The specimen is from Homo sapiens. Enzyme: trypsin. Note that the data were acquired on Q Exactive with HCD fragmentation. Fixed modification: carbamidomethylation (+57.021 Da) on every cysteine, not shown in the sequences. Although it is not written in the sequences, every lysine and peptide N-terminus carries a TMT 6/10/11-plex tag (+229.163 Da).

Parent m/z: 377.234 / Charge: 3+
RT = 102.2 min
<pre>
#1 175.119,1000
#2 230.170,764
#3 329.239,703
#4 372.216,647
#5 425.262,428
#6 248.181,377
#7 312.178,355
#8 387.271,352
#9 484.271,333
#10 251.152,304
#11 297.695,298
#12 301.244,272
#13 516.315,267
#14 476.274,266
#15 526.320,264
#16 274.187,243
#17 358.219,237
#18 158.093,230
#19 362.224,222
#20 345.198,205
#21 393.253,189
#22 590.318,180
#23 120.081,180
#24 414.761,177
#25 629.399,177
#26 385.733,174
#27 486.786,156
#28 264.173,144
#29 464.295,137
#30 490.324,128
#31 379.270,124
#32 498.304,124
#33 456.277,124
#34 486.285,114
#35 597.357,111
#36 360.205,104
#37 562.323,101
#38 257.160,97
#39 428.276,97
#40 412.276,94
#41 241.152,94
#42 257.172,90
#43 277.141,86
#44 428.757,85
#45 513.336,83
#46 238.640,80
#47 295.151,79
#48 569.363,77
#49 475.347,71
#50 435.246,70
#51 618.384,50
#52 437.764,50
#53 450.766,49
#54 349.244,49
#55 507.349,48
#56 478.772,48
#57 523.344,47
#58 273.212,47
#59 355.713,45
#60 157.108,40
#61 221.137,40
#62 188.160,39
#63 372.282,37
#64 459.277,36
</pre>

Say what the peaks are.
175.119 -> y1+ +R, 274.187 -> y2+ +V, 387.271 -> y3+ +L, 516.315 -> y4+ +E, 629.399 -> y5+ +L, 393.253 -> y6++ +R, 345.198 -> b1+ +D, 251.152 -> b2++ +R, 372.216 -> b4++ +LE, 428.757 -> b5++ +L, 157.108 -> y1-H2O+, 158.093 -> y1-NH3+, 257.160 -> y2-NH3+, 498.304 -> y4-H2O+, 484.271 -> b2-NH3+, 597.357 -> b3-NH3+, 230.170 -> whole tag

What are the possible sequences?
DRLELVR 99%

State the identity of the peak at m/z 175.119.
The ion y1+ gives the peak at m/z 175.119; it corresponds to the last residue (R), charge 1+.

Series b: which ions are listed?
b1, b2, b4 and b5.